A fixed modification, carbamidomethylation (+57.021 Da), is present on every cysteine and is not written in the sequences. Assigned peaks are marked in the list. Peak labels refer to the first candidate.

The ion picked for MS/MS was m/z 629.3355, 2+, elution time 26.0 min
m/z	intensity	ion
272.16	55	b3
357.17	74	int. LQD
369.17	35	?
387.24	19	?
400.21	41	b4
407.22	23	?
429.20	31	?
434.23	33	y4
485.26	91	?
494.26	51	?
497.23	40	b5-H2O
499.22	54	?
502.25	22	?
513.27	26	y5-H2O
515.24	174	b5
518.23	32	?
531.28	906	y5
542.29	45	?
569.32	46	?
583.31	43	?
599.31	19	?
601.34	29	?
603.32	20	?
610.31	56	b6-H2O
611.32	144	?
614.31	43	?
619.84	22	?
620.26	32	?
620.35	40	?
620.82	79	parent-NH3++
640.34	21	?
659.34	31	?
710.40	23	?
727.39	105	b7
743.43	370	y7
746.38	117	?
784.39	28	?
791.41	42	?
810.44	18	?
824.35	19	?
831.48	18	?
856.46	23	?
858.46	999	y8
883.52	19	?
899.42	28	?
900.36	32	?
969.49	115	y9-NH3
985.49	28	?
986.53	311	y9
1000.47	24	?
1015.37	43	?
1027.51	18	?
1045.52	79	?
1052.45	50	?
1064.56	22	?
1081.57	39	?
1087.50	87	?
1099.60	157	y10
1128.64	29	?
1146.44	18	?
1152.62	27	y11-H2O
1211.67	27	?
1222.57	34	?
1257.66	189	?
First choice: SALQDIVPASTR
P(correct): 99%
Close rivals: nothing close
Mods: none | Molecular formula: C53H92N16O19 | Mass error: -12.7 ppm | Intensity explained: 65% | Backbone bonds with an ion: 6 of 11 | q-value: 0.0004 | Source protein: Mitochondrial import receptor subunit tom22 (PDIGIT_LOCUS5690, A0A9W4XTV9) | Species: Periconia digitata | Peptide ends: one end was not made by the enzyme | Residues whose order the peaks leave open: S1-A2, I6-V7, A9-R12

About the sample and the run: The analysed material came from Periconia digitata. Conditions of this sample: strain: Y3 (CNCM I-4278); material: mycelium. Protease for the digest: trypsin. Acquisition was done on timsTOF Pro.